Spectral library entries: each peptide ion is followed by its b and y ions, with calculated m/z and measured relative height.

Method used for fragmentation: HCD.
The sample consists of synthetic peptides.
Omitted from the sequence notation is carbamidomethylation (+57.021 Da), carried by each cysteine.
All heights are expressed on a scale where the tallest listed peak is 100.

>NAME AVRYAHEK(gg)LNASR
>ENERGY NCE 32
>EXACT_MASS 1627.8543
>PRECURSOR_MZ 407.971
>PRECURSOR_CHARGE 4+
m/z	intensidad [%]	asignación
167.098	7	y3^2
171.113	3	b2
175.119	27	y1
262.151	68	y2
327.214	7	b3
333.188	100	y3
349.690	30	b6^2
414.212	20	b7^2
447.231	48	y4
490.277	13	b4
535.281	22	b8^2
560.315	21	y5
561.314	36	b5
591.823	12	b9^2
698.373	28	b6
827.416	24	b7
$$$$

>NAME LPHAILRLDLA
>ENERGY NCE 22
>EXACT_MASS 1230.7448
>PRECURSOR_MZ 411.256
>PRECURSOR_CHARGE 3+
m/z	intensidad [%]	asignación
203.139	3	y2
211.144	2	b2
348.203	3	b3
401.258	1	b7^2
419.240	3	b4
457.800	1	b8^2
511.311	3	y9^2
515.314	95	b9^2
532.324	2	b5
559.838	27	y10^2
571.856	100	b10^2
587.351	2	y5
700.435	3	y6
884.556	1	y8
1029.620	4	b9
$$$$

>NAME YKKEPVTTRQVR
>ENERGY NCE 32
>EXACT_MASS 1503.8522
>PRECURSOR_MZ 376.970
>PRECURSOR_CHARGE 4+
m/z	intensidad [%]	asignación
175.119	15	y1
274.187	3	y2
275.155	4	b4^2
279.677	2	y4^2
292.166	6	b2
319.526	7	y8^3
323.682	3	b5^2
330.201	10	y5^2
373.216	1	b6^2
380.725	100	y6^2
402.246	9	y3
420.261	2	b3
430.259	47	y7^2
447.937	5	y11^3
478.785	89	y8^2
543.307	19	y9^2
549.303	7	b4
558.347	3	y4
607.354	22	y10^2
$$$$

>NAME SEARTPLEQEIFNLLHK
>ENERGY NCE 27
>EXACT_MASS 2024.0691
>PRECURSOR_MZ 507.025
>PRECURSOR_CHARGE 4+
m/z	intensidad [%]	asignación
147.113	7	y1
217.082	36	b2
273.138	4	b5^2
284.172	14	y2
288.119	1	b3
312.695	3	y5^2
321.664	15	b6^2
378.206	8	b7^2
381.217	2	y9^3
386.229	12	y6^2
397.256	11	y3
442.727	7	b8^2
442.771	7	y7^2
444.220	3	b4
494.277	6	y12^3
506.757	16	b9^2
507.293	44	y8^2
510.340	9	y4
545.268	15	b5
571.278	20	b10^2
579.993	4	y14^3
603.672	100	y15^3
624.383	22	y5
627.820	7	b11^2
635.843	18	y10^2
646.686	12	y16^3
692.385	5	y11^2
740.912	4	y12^2
755.405	15	b7
771.451	36	y6
884.535	7	y7
1012.506	1	b9
1013.578	6	y8
1141.548	3	b10
$$$$

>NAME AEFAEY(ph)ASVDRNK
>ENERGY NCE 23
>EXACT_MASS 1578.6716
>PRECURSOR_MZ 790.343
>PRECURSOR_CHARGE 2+
m/z	intensidad [%]	asignación
147.113	27	y1
201.087	7	b2
348.155	25	b3
417.257	32	y3
419.193	9	b4
532.284	13	y4
548.235	8	b5
616.769	45	y10^2
690.303	100	y11^2
718.384	31	y6
754.825	39	y12^2
789.421	32	y7
1032.451	22	y8
1161.494	14	y9
1163.429	21	b10
1232.531	9	y10
$$$$

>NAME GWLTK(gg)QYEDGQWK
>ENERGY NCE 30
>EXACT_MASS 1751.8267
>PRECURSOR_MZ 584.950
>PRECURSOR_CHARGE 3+
m/z	intensidad [%]	asignación
147.113	23	y1
244.108	100	b2
333.192	21	y2
357.192	13	b3
518.272	23	y4
633.299	41	y5
648.304	31	y9^2
698.828	52	y10^2
700.378	6	b5
755.370	46	y11^2
762.342	30	y6
925.405	45	y7
1053.464	31	y8
$$$$